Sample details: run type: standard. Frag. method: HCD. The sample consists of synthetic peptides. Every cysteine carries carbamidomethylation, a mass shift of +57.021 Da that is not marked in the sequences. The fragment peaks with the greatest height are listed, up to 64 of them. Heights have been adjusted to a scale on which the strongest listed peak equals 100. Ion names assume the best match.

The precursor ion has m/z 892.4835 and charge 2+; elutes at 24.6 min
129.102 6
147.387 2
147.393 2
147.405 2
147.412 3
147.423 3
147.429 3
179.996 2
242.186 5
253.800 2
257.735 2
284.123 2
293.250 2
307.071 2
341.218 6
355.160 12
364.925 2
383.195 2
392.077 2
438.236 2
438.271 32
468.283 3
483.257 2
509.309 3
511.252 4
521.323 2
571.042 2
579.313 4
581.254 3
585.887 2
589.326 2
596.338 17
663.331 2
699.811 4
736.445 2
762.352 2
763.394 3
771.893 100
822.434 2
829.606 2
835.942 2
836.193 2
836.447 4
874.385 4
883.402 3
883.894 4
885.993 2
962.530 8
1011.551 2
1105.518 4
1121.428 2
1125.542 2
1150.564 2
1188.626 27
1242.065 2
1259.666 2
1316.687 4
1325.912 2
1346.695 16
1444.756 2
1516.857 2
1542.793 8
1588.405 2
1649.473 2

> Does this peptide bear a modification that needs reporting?
No modifications to list.

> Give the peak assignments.
  341.22 y3 +PPK
  438.27 y4 +P
  509.31 y5 +A
  962.53 y10
  1188.63 y12 +PE
  1259.67 y13 +A
  1316.69 y14 +G
  1542.79 y16 +PE
  771.89 y16²⁺
  835.94 y17²⁺ +K
  242.19 b2 +LK
  468.28 b4 +PE
  596.34 b6 +GA
  822.43 b8 +PE
  1346.70 b14
  129.10 y1-H2O
  579.31 b6-NH3
  284.12 internal-PEG
  355.16 internal-PEGA
  383.20 internal-PEGV
  581.25 internal-PEGAPE
  836.45 y17²⁺ iso1

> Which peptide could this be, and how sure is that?
LKPEGAPEPEGVAAPPPK, probability 99%

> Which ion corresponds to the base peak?
The peak at m/z 771.893 is assigned to y16²⁺, which represents the last 16 residues (PEGAPEPEGVAAPPPK), charge 2+.

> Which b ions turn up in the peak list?
b2, b4, b6, b8 and b14.

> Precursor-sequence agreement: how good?
The deviation from the calculated m/z of 892.4831 is +0.5 ppm.